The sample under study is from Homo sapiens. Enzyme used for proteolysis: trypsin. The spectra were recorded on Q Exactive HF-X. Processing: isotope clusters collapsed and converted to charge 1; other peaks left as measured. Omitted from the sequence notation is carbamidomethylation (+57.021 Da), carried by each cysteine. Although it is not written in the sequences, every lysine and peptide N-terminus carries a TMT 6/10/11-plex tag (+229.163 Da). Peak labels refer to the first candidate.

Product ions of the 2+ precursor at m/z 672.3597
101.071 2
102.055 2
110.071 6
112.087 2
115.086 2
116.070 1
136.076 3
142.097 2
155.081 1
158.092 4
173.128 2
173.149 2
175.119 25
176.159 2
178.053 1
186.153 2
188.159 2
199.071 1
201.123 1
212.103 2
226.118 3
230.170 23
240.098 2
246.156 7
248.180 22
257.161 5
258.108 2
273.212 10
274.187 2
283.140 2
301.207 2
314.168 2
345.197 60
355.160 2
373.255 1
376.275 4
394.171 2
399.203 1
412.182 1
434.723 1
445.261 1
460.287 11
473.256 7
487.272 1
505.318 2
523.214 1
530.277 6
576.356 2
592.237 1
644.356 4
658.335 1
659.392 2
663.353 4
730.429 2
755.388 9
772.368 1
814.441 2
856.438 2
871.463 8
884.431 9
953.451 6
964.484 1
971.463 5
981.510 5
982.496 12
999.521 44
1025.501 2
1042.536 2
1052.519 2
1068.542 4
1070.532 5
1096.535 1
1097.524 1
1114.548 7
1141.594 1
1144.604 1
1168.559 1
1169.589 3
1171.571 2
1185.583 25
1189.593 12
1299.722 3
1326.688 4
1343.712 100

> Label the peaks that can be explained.
175.119 → y1+
274.187 → y2+
373.255 → y3+
460.287 → y4+
814.441 → y7+
871.463 → y8+
999.521 → y9+
345.197 → b1+
473.256 → b2+
530.277 → b3+
755.388 → b5+
884.431 → b6+
971.463 → b7+
1070.532 → b8+
1169.589 → b9+
158.092 → y1-NH3+
257.161 → y2-NH3+
981.510 → y9-H2O+
982.496 → y9-NH3+
953.451 → b7-H2O+
1052.519 → b8-H2O+
445.261 → a2+
856.438 → a6+
1042.536 → a8+
663.353 → precursor-H2O++
1343.712 → precursor+
155.081 → int(GP)
226.118 → int(PQ)
240.098 → int(QE-H2O)
258.108 → int(QE)
283.140 → int(QGP)
355.160 → int(PQE)
412.182 → int(GPQE)
101.071 → imm(Q)
102.055 → imm(E)
112.087 → imm(R-NH3)
230.170 → tag ion

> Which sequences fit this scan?
N[+0.9840]QGPQESVVR
Est. probability: 99%

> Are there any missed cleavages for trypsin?
There are none.

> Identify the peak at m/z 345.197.
At m/z 345.197: b1+, corresponding to the first residue (N), charge 1+.

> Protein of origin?
Periplakin (PPL, O60437), residues 925 to 934.